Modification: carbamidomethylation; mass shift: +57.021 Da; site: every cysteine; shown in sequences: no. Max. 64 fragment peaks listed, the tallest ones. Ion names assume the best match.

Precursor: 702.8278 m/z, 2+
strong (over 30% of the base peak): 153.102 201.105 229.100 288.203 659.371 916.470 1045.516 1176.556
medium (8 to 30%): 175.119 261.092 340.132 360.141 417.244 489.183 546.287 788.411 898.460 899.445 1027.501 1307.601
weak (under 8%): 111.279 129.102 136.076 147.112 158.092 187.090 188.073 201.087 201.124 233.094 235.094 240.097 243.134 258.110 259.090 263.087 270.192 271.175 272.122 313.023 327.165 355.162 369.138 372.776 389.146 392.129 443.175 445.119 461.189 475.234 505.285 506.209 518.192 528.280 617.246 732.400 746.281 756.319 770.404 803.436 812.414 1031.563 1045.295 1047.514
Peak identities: 229.100 -> b2; 201.105 -> a2; 1176.556 -> y9; 1045.516 -> y8; 288.203 -> y2; 916.470 -> y7; 659.371 -> y5; 788.411 -> y6; 546.287 -> y4; 175.119 -> y1; 1307.601 -> y10; 417.244 -> y3; 899.445 -> y7-NH3; 360.141 -> b3; 1027.501 -> y8-H2O; 261.092 -> int ME; 489.183 -> b4; 898.460 -> y7-H2O; 746.281 -> b6; 770.404 -> y6-H2O; 389.146 -> int MEQ; 461.189 -> a4; 235.094 -> int MM-CO; 518.192 -> int MEQE; 259.090 -> int EE; 617.246 -> b5; 258.110 -> int EQ; 392.129 -> int MME; 243.134 -> int EI; 528.280 -> y4-H2O; 158.092 -> y1-NH3; 271.175 -> y2-NH3; 233.094 -> int ME-CO; 240.097 -> int EQ-H2O; 263.087 -> int MM; 270.192 -> y2-H2O
Sequences that fit:
  PMMEQEIEEIR (confidence 99%)
PTMs: none; Chemical formula: C58H97N15O21S2; Monoisotopic mass: 1403.6425 Da; Mass error: -1.0 ppm; Intensity explained: 79%; Cleavages seen: 10 of 10; Source protein: Serine/threonine-protein kinase 4 (STK4, Q13043); Protein positions: 453-463; Precursor neutral mass: 1403.641 Da; Order not shown by the fragments: none

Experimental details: The sample comes from Homo sapiens. The fragments were produced by HCD.